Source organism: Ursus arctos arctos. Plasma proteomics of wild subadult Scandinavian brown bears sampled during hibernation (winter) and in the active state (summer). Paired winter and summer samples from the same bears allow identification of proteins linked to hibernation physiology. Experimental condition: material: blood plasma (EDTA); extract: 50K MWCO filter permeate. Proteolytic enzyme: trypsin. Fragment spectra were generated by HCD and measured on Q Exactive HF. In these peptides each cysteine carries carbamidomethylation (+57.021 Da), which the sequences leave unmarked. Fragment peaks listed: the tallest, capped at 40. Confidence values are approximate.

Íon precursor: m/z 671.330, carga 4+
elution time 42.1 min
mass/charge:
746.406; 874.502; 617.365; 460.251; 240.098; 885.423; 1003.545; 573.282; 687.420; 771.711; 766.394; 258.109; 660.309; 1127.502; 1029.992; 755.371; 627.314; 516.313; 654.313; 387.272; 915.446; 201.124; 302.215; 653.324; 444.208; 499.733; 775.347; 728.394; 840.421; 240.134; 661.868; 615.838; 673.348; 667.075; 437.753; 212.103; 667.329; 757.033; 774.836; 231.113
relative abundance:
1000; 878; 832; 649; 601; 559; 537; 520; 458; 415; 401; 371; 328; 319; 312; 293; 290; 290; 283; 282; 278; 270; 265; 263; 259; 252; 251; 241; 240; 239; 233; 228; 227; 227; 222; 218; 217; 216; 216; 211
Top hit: EQIGPVTQEFWDNLEKETEVLR and a sodium ion in place of a proton (+21.982 Da), position not fixed by the fragments
Conf.: 0.90
Measured neutral mass: 2681.291 Da
Peak identities: {"VT internal": 201.124, "b_2-H2O": 240.098, "b_2": 258.109, "y_3": 387.272, "y_7(2+)": 437.753, "y_4": 516.313, "y_10(2+)": 615.838, "y_5": 617.365, "y_15(3+)": 653.324, "prec-NH3(4+)": 667.075, "prec-NH3(4+) iso1": 667.329, "y_11(2+)": 673.348, "y_6-H2O": 728.394, "y_6": 746.406, "y_12(2+)": 766.394, "y_7": 874.502, "y_14(2+)": 915.446, "y_8": 1003.545, "y_16(2+)": 1029.992}